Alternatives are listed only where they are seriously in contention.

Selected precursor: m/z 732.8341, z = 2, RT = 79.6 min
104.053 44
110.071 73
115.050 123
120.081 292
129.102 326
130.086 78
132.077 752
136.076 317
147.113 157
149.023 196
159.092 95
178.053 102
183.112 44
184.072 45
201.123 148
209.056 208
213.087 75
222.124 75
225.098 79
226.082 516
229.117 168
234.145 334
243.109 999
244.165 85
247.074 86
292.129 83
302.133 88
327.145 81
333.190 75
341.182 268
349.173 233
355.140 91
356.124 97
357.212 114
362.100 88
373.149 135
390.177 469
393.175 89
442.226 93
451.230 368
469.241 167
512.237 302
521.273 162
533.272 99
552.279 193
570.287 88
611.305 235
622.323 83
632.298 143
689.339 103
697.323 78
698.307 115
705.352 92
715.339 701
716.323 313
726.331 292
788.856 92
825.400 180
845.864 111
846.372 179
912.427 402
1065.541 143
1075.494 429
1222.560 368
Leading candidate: NQFYSVDVYDSK (very strong, 99%)
Modified residues: none
Calculated mass: 1463.6569 Da
Precursor error: -2.2 ppm
Bonds covered: 10 of 11
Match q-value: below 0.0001
Residues whose order the peaks leave open: N1-Q2
Fragment assignments:
104.053 44 unknown
110.071 73 unknown
115.050 123 unknown
120.081 292 F immonium
129.102 326 y1-18
130.086 78 y1-17
132.077 752 unknown
136.076 317 Y immonium
147.113 157 y1
149.023 196 unknown
159.092 95 unknown
178.053 102 unknown
183.112 44 unknown
184.072 45 unknown
201.123 148 unknown
209.056 208 unknown
213.087 75 unknown
222.124 75 unknown
225.098 79 b2-18
226.082 516 b2-17
229.117 168 unknown
234.145 334 y2
243.109 999 b2
244.165 85 unknown
247.074 86 unknown
292.129 83 unknown
302.133 88 SVD internal
327.145 81 unknown
333.190 75 unknown
341.182 268 unknown
349.173 233 y3
355.140 91 unknown
356.124 97 unknown
357.212 114 unknown
362.100 88 unknown
373.149 135 b3-17
390.177 469 b3
393.175 89 unknown
442.226 93 unknown
451.230 368 unknown
469.241 167 unknown
512.237 302 y4
521.273 162 unknown
533.272 99 unknown
552.279 193 unknown
570.287 88 unknown
611.305 235 y5
622.323 83 unknown
632.298 143 unknown
689.339 103 unknown
697.323 78 unknown
698.307 115 unknown
705.352 92 unknown
715.339 701 unknown
716.323 313 unknown
726.331 292 y6
788.856 92 unknown
825.400 180 y7
845.864 111 unknown
846.372 179 unknown
912.427 402 y8
1065.541 143 unknown
1075.494 429 y9
1222.560 368 y10

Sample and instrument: The biological material was derived from Nematostella vectensis. Protease for the digest: trypsin. Run on Q Exactive, fragmented with HCD.